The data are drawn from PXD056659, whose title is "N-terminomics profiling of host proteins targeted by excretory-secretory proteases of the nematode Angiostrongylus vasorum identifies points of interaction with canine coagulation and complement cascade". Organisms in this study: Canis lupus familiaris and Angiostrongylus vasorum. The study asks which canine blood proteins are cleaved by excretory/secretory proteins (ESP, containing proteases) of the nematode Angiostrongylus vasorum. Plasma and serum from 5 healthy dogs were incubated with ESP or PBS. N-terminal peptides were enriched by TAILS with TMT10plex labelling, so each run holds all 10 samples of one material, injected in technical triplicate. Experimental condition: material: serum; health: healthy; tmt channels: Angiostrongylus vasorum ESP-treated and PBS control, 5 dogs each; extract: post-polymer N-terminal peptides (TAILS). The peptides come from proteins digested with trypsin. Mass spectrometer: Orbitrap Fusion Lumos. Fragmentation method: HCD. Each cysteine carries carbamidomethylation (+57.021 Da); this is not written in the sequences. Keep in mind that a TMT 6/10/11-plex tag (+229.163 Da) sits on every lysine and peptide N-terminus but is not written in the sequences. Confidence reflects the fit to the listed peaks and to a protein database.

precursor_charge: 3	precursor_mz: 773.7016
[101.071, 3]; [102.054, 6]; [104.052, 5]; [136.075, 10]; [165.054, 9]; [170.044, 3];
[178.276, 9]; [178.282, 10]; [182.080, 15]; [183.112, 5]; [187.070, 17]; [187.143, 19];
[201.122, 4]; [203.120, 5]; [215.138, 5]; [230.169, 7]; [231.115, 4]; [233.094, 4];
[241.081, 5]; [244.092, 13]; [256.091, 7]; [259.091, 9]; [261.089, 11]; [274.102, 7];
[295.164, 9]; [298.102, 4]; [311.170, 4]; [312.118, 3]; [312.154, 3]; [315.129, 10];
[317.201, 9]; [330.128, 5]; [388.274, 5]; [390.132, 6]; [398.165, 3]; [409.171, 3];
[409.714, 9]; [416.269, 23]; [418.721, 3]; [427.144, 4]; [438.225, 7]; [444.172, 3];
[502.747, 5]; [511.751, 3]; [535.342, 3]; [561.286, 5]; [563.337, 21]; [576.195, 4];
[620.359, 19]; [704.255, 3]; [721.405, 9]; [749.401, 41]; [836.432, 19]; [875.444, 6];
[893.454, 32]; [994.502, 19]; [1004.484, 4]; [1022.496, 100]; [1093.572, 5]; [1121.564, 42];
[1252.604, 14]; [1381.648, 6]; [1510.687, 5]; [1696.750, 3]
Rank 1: SVFGESGEVMEEADQVTLY 99%
Mods: only the fixed ones | Formula: C98[13C]4H156N21[15N]O37S | Calculated monoisotopic mass: 2318.0827 Da | Mass error: +0.1 ppm | Bond coverage: 15 of 18 | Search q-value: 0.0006 | Precursor neutral mass: 2318.083 Da | Specificity: one end was not made by the enzyme | Stretches of unproven order: A13-D14, Q15-T17
Fragment ions:
| m/z | ion |
|---|---|
| 101.071 | immonium Q |
| 102.054 | immonium E |
| 104.052 | immonium M |
| 136.075 | immonium Y |
| 182.080 | y1 |
| 183.112 | int(VT-H2O) |
| 187.070 | int(GE) |
| 187.143 | int(TL-CO) |
| 201.122 | int(VT) |
| 203.120 | int(VM-CO) |
| 215.138 | int(TL) |
| 230.169 | intact tag |
| 231.115 | int(VM) |
| 233.094 | int(ME-CO) |
| 241.081 | int(EE-H2O) |
| 244.092 | int(DQ) |
| 256.091 | int(GES-H2O) |
| 259.091 | int(EE) |
| 261.089 | int(ME) |
| 274.102 | int(GES) |
| 295.164 | y2 |
| 312.118 | int(EEA-H2O) |
| 315.129 | int(ADQ) |
| 317.201 | b1 |
| 330.128 | int(EEA) |
| 388.274 | a2 |
| 390.132 | int(MEE) |
| 416.269 | b2 |
| 444.172 | int(EADQ) |
| 535.342 | a3 |
| 563.337 | b3 |
| 620.359 | b4 |
| 721.405 | a5 |
| 749.401 | b5 |
| 836.432 | b6 |
| 875.444 | b7-H2O |
| 893.454 | b7 |
| 994.502 | a8 |
| 1004.484 | b8-H2O |
| 1022.496 | b8 |
| 1093.572 | a9 |
| 1121.564 | b9 |
| 1252.604 | b10 |
| 1381.648 | b11 |
| 1510.687 | b12 |
| 1696.750 | b14 |